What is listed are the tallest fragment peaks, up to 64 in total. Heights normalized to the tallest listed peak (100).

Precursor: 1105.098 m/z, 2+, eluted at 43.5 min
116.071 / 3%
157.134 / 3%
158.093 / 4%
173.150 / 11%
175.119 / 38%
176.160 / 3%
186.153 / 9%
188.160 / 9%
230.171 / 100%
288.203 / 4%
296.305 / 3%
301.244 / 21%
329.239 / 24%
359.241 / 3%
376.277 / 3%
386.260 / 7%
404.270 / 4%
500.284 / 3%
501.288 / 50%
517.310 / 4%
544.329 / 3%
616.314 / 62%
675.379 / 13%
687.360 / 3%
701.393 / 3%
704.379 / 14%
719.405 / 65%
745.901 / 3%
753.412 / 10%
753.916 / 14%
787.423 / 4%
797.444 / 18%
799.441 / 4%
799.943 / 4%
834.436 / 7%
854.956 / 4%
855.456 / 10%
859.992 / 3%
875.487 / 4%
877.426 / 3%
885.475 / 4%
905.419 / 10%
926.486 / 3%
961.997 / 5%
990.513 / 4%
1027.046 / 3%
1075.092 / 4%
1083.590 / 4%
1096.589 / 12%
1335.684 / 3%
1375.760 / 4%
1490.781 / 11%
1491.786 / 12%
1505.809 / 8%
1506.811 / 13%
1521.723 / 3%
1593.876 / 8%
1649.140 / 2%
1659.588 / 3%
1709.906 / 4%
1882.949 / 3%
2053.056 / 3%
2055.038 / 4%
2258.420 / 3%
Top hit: (+229.16)-VGDDAW(+31.99)IK(+229.16)DTTGTALR (0.90)
Modified residues: a TMT 6/10/11-plex tag on the N-terminus, dioxidation on W6 and a TMT 6/10/11-plex tag on K8
Molecular formula: C90[13C]8H159N23[15N]2O32
Share of listed intensity explained: 77%
Species: Mus musculus
Order not fixed by the main ion series: I7-K8, G12-T13
Peak assignments:
116.071 / 3% unassigned
157.134 / 3% unassigned
158.093 / 4% y1-NH3
173.150 / 11% unassigned
175.119 / 38% y1
176.160 / 3% unassigned
186.153 / 9% unassigned
188.160 / 9% unassigned
230.171 / 100% cleaved tag
288.203 / 4% y2
296.305 / 3% unassigned
301.244 / 21% a1
329.239 / 24% b1
359.241 / 3% y3
376.277 / 3% unassigned
386.260 / 7% b2
404.270 / 4% unassigned
500.284 / 3% y5-NH3
501.288 / 50% b3
517.310 / 4% y5
544.329 / 3% unassigned
616.314 / 62% b4
675.379 / 13% unassigned
687.360 / 3% b5
701.393 / 3% y7-H2O
704.379 / 14% unassigned
719.405 / 65% y7
745.901 / 3% b9++
753.412 / 10% y11-NH3++
753.916 / 14% y11-NH3++ iso1
787.423 / 4% b10-H2O++
797.444 / 18% y12++
799.441 / 4% unassigned
799.943 / 4% unassigned
834.436 / 7% y8
854.956 / 4% y13++
855.456 / 10% unassigned
859.992 / 3% unassigned
875.487 / 4% unassigned
877.426 / 3% a6
885.475 / 4% unassigned
905.419 / 10% b6
926.486 / 3% unassigned
961.997 / 5% unassigned
990.513 / 4% unassigned
1027.046 / 3% unassigned
1075.092 / 4% unassigned
1083.590 / 4% unassigned
1096.589 / 12% prec-NH3++
1335.684 / 3% unassigned
1375.760 / 4% b8
1490.781 / 11% b9
1491.786 / 12% b9 iso1
1505.809 / 8% y11-NH3
1506.811 / 13% y11-NH3 iso1
1521.723 / 3% unassigned
1593.876 / 8% y12
1649.140 / 2% unassigned
1659.588 / 3% unassigned
1709.906 / 4% unassigned
1882.949 / 3% unassigned
2053.056 / 3% unassigned
2055.038 / 4% unassigned
2258.420 / 3% unassigned

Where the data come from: Source organism: Mus musculus. Conditions of this sample: strain: C57BL/6 background; material: tibialis anterior muscle; health: mixed: healthy and Duchenne muscular dystrophy models; time: 16 weeks of age; multiplexed genotypes: wild type, mdx, mdx52 (3 mice each); fraction: IEF fraction 36. The protein sample was treated with trypsin for digestion. Fragment spectra were generated by HCD and measured on Q Exactive.